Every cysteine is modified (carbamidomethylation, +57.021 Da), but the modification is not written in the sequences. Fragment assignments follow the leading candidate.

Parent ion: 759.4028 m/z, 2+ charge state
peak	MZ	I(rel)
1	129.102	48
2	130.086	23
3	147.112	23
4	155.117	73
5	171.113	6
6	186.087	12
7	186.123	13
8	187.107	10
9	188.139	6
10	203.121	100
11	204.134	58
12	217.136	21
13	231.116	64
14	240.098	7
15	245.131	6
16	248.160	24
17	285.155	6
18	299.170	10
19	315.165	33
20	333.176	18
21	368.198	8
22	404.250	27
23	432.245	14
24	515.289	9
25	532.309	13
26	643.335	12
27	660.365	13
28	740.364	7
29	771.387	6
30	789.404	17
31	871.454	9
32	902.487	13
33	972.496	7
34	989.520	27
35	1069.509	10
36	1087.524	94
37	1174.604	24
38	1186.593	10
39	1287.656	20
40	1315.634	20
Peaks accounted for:
- 147.112: y1
- 248.160: y2
- 404.250: y4
- 532.309: y5
- 660.365: y6
- 789.404: y7
- 902.487: y8
- 989.520: y9
- 1174.604: y11
- 231.116: b2
- 129.102: y1-H2O
- 130.086: y1-NH3
- 643.335: y6-NH3
- 972.496: y9-NH3
- 203.121: a2
- 171.113: IG internal
- 186.087: GQ internal
- 217.136: MI-CO internal
- 245.131: MI internal
- 285.155: QGV internal
- 299.170: IGQ internal
Peptide matches: {"VMIGQSLEQQGVTK": "very high"}
PTMs: none
Calculated monoisotopic mass: 1516.7919 Da
Cleavages seen: 10 of 13
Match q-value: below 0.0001
From protein: Carbamoyl phosphate synthase large chain (carB, B4F2U1)
Residues: 868-881
Protein's organism: Proteus mirabilis
Another precursor seems to contribute: ETIREEITDVEGK, charge 2, m/z 759.89; its peaks: y2 204.134, y3 333.176, y4 432.245, b7 871.454, b9 1087.524, b10 1186.593, b11 1315.634

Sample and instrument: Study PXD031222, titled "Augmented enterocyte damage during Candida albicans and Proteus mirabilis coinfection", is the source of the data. Species in the dataset: Candida albicans and Proteus mirabilis HI4320. Experimental condition: strain: HI4320; medium: KBM cell culture medium; treatment: none (unconditioned medium); time: 5 h. The proteins had been digested by trypsin. Which instrument? Q Exactive HF.